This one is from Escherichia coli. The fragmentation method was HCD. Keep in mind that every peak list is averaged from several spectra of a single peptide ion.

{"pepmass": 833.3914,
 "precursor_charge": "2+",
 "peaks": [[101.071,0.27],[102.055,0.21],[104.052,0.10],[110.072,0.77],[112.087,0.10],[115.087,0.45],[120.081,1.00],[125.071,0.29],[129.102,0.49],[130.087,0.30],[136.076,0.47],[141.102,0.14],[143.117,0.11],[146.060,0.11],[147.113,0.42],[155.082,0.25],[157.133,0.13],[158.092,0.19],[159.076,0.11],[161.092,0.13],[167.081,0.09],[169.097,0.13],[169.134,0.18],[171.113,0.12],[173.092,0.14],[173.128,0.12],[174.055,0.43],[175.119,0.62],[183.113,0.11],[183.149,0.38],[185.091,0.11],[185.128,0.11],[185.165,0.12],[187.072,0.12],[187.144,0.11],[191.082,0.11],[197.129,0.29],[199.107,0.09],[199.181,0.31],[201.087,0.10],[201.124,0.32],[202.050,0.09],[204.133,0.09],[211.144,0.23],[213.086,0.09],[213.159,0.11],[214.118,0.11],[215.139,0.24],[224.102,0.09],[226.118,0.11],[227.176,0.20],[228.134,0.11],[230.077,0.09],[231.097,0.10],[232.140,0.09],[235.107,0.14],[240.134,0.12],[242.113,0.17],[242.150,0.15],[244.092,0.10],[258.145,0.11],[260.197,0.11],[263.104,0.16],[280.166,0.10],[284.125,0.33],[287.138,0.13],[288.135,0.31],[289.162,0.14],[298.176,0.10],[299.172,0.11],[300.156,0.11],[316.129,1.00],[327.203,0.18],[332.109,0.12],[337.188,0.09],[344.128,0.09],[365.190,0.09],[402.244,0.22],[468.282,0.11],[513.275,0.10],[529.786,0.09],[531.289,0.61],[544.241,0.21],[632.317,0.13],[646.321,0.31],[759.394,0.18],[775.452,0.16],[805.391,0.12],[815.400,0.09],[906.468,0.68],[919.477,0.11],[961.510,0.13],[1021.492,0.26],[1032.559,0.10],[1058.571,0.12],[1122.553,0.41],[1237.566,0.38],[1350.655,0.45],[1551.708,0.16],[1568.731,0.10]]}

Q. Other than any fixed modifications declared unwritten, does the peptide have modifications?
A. Yes, it bears dioxidation on W2.

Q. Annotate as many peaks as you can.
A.
175.12: y1 +R
232.14: y2 +G
289.16: y3 +G
402.24: y4 +L
531.29: y5 +E
646.32: y6 +D
759.39: y7 +I
906.47: y8 +F
1021.49: y9 +D
1122.55: y10 +T
1237.57: y11 +D
1350.66: y12 +L
1568.73: y13 +W[Dioxidation]
316.13: b2 +PW[Dioxidation]
544.24: b4 +LD
158.09: y1-NH3
513.28: y5-H2O
1551.71: y13-NH3
288.14: a2
228.13: int. LGG
300.16: int. ELG
332.11: int. DTD
102.06: immonium E
112.09: immonium R-NH3
120.08: immonium F

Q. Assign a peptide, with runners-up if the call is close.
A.
1) PW[Dioxidation]LDTDFIDELGGR (secure, 99%)

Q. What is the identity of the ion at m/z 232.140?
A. The peak at m/z 232.140 belongs to y2, i.e. the last 2 residues (GR), charge 1+.

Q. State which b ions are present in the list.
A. b2 and b4.